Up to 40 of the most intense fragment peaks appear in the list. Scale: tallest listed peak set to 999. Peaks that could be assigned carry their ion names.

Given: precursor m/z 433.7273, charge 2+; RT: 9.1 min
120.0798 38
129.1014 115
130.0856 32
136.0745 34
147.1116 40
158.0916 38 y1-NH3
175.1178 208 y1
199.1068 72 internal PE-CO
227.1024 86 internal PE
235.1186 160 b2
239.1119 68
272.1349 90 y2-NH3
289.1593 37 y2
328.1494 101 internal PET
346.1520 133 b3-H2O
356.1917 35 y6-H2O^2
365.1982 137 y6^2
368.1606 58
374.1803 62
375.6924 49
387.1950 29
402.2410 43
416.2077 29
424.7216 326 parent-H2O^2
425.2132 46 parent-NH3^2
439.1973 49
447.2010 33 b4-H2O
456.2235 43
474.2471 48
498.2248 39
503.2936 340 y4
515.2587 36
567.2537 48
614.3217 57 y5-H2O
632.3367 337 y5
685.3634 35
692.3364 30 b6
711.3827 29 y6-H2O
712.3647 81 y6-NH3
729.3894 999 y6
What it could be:
- HPETINR	confident
Modifications: none; Chemical formula: C36H59N13O12; Cleavages seen: 5 of 6; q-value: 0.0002; Protein's organism: Mus musculus; Order not fixed by the main ion series: T4-I5

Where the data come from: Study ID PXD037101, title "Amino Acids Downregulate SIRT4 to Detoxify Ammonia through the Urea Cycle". The sample derives from Mus musculus. The sample was digested using trypsin. The measurements used Orbitrap Fusion Lumos as the mass spectrometer and HCD for fragmentation.